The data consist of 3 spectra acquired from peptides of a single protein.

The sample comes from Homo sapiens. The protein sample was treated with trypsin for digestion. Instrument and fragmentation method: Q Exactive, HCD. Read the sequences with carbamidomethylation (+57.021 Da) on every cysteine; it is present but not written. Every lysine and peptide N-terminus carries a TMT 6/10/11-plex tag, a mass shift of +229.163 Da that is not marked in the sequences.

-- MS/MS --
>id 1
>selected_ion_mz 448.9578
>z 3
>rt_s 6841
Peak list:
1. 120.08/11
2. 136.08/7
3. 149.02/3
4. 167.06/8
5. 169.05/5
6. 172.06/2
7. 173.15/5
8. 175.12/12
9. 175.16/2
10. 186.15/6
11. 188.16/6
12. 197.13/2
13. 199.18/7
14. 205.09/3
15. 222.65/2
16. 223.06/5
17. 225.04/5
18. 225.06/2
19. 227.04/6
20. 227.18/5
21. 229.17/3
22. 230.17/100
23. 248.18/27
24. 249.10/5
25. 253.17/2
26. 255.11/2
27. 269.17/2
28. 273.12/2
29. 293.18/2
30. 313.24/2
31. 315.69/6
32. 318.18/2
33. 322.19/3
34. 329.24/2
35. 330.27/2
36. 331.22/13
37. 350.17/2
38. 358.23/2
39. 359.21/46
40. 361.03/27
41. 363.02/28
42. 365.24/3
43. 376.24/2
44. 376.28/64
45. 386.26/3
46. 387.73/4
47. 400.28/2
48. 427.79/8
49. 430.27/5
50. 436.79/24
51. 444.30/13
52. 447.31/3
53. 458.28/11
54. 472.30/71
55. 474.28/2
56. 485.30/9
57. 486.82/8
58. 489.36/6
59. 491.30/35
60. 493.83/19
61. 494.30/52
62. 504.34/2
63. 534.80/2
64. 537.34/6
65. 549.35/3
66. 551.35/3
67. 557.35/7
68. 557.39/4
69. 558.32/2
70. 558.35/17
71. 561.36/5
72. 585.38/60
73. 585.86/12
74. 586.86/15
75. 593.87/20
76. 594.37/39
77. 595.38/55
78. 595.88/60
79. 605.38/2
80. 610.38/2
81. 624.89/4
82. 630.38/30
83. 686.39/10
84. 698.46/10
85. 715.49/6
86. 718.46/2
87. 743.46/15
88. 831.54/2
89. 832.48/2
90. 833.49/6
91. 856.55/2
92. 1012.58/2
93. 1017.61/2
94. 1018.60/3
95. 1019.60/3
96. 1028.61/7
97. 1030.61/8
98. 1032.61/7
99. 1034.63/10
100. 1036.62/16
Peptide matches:
1. EILIRDK (firm)
Peak identities:
  230.17 intact tag
  315.69 y3-NH3^2+
  331.22 a1
  359.21 b1
  376.28 y1
  427.79 b5^2+
  444.30 a2
  472.30 b2
  474.28 y2-NH3
  485.30 b6^2+
  491.30 y2
  493.83 y6^2+
  557.39 a3
  585.38 b3
  630.38 y3-NH3
  698.46 b4
  743.46 y4-NH3
  856.55 y5-NH3

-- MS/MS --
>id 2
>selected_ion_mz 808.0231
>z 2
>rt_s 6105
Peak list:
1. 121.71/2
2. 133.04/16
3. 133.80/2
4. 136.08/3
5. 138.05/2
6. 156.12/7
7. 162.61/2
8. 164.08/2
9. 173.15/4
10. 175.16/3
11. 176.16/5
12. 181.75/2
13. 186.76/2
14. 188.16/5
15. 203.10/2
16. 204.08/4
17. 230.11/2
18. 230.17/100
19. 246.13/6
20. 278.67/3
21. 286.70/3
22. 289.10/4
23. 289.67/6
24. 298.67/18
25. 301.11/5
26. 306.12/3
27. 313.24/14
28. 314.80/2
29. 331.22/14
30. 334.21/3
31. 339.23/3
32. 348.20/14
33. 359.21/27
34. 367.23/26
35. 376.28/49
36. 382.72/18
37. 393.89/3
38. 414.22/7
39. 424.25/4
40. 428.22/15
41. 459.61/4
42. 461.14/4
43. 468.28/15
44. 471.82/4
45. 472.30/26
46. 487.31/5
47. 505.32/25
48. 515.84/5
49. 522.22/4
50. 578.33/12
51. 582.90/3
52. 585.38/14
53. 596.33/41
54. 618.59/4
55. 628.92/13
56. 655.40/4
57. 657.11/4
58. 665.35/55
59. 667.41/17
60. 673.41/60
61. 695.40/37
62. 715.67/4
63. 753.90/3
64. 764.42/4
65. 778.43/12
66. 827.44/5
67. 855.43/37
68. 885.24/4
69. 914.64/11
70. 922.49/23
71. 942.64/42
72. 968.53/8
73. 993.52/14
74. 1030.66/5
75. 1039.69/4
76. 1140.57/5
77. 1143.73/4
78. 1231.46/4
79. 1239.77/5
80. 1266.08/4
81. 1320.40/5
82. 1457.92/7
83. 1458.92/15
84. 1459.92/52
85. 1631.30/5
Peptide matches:
1. EIIKPAEK (firm)
Peak identities:
  230.17 intact tag
  331.22 a1
  359.21 b1
  376.28 y1
  471.82 b4^2+
  472.30 b2
  487.31 y2-H2O
  505.32 y2
  515.84 y5^2+
  585.38 b3
  628.92 y7^2+
  655.40 y4-H2O
  673.41 y4
  914.64 a4
  942.64 b4
  1030.66 y5
  1039.69 b5
  1239.77 b7

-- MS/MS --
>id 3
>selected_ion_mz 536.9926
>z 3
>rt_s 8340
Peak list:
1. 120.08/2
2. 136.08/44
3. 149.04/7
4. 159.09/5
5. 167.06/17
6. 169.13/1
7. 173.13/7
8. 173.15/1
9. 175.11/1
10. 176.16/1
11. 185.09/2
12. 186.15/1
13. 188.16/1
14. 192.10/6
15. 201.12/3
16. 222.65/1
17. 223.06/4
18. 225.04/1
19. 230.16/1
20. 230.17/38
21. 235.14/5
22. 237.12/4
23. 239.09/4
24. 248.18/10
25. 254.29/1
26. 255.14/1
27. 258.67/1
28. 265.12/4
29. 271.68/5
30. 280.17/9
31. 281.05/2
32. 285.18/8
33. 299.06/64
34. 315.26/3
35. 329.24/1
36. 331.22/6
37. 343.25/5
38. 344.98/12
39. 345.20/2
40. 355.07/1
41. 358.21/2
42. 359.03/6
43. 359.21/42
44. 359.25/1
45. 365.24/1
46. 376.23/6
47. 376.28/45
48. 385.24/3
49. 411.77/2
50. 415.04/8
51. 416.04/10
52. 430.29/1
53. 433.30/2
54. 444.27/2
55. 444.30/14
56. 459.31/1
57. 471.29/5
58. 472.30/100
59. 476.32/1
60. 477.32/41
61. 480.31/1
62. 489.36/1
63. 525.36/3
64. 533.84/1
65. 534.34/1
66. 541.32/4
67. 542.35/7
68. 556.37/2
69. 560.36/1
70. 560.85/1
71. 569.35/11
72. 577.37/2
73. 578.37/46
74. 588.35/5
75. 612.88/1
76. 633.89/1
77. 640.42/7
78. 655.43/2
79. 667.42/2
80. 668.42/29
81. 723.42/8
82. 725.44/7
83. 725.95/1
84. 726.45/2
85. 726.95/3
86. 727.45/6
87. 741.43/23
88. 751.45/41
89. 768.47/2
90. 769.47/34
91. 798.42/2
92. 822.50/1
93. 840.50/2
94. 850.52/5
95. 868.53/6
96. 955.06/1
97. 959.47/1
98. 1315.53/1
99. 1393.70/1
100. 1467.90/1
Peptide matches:
1. EIPVTVYTTK (firm)
Peak identities:
  136.08 Imm-Y
  173.13 VT-CO internal
  201.12 VT internal
  230.16 y2-H2O^2+
  230.17 intact tag
  237.12 YT-CO internal
  265.12 YT internal
  331.22 a1
  359.21 b1
  359.25 y1-NH3
  376.28 y1
  444.30 a2
  459.31 y2-H2O
  472.30 b2
  477.32 y2
  560.36 y3-H2O
  569.35 b3
  578.37 y3
  640.42 a4
  668.42 b4
  723.42 y4-H2O
  741.43 y4
  751.45 b5-H2O
  769.47 b5
  822.50 y5-H2O
  840.50 y5
  850.52 b6-H2O
  868.53 b6

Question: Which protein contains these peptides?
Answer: Periostin (POSTN, Q15063).

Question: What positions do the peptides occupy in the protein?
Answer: EIIKPAEK (490-497), EILIRDK (550-556), EIPVTVYTTK (663-672).

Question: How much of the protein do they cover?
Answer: Covered: 25 of 836 residues = 3%.